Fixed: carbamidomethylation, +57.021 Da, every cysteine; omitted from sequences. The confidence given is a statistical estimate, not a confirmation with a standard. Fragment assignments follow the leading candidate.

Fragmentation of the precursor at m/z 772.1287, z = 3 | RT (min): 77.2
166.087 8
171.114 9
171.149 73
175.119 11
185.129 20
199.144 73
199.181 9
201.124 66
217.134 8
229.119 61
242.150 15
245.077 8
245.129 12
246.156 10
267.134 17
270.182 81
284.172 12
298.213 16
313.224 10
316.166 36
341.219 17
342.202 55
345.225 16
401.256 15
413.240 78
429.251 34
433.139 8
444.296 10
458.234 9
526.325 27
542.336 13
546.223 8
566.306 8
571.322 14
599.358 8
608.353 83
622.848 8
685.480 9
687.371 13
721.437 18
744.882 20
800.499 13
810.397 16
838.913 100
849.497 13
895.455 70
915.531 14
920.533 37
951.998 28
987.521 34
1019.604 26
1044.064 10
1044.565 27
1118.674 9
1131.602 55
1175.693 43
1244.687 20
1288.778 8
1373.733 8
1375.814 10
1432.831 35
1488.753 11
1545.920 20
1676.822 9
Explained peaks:
608.353 → y5
270.182 → b3
171.149 → a2
199.144 → b2
1175.693 → y11
920.533 → y8
316.166 → internal APF
1432.831 → y14
429.251 → internal PFAI
1019.604 → y9
1545.920 → y15
721.437 → y6
341.219 → b4
298.213 → internal AII
242.150 → internal VAA
542.336 → internal PFAII
849.497 → y7
284.172 → y2
1375.814 → y13
313.224 → a4
1118.674 → y10
1288.778 → y12
599.358 → internal PFAIIG
Ranking: {"VVAAPFAIIGSIGVVAQIPNIHK": 0.99}
Modifications: none | Calculated mass: 2313.3573 Da | Matched intensity: 42% | Backbone bonds with an ion: 15 of 22 | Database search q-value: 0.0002 | Source protein: Protease SohB (sohB, A0A6L9JRQ3) | Taxon: Photorhabdus laumondii

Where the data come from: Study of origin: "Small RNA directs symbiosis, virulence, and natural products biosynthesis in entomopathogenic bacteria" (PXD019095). In terms of species, the sample is from Photorhabdus laumondii. The enzyme used for digestion was trypsin. Instrument | Q Exactive.